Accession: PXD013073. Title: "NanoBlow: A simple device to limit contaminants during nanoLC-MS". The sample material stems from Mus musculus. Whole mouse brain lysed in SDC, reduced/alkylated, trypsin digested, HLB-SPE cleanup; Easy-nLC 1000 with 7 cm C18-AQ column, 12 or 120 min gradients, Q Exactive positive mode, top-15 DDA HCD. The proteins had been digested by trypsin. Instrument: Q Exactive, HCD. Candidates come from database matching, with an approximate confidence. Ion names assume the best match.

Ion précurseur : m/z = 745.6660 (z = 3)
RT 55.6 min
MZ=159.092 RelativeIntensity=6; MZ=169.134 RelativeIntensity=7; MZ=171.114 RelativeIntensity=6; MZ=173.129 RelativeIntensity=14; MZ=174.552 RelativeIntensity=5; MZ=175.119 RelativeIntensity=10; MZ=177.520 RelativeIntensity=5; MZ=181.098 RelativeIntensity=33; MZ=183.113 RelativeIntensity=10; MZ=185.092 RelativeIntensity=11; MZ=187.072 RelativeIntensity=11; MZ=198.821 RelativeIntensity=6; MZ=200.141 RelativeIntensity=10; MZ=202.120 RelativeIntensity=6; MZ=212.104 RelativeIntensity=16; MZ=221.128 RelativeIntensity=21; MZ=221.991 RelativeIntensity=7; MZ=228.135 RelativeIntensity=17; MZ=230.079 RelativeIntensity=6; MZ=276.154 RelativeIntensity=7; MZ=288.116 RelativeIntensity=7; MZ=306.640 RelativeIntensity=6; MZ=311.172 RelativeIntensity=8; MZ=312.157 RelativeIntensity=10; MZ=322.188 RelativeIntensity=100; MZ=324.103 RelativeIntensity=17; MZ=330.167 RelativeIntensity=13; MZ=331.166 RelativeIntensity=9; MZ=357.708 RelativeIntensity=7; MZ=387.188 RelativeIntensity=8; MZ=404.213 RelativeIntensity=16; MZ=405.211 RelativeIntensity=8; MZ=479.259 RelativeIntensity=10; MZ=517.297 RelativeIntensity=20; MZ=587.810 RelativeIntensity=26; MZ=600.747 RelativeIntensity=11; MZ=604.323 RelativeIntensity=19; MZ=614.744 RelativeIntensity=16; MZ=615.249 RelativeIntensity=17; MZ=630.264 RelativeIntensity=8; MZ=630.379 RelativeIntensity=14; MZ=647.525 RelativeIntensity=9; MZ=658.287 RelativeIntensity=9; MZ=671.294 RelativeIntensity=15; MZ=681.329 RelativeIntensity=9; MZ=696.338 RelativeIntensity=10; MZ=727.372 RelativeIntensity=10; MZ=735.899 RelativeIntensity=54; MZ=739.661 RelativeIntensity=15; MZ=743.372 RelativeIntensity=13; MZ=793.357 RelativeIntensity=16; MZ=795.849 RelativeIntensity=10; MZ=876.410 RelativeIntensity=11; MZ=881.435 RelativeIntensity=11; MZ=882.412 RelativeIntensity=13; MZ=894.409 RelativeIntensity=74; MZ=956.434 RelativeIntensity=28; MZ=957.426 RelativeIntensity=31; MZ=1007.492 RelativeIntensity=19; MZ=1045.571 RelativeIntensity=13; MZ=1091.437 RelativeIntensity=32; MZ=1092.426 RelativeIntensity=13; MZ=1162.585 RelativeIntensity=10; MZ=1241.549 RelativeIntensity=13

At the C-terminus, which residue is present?
That is arginine (R).

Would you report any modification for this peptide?
Yes, report carbamidomethylation on C2 and carbamidomethylation on C3.

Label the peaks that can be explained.
y1+ +R: 175.119
y2+ +F: 322.188
y6+: 793.357
y7+ +T: 894.409
y8+ +I: 1007.492
y12++: 743.372
y14++ +EH: 876.410
y15++ +C(cam): 956.434
b2+ +YC(cam): 324.103
b8+: 1091.437
b9++ +H: 614.744
b10++ +I: 671.294
y10-H2O+: 1241.549
p-H2O+++: 739.661
int HLLD: 479.259
b9++ M+1: 615.249

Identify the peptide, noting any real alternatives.
1. YC(cam)C(cam)EHLLDHITNNQDFR (confidence 99%)

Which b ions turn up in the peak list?
b2, b8, b9 and b10.

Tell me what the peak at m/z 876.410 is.
The ion at m/z 876.410 is y14++, corresponding to the last 14 residues (EHLLDHITNNQDFR), charge 2+.

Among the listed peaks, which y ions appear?
y1, y2, y6, y7, y8, y12, y14 and y15.

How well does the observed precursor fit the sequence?
From the calculated m/z, 745.6617, an error of +5.7 ppm follows.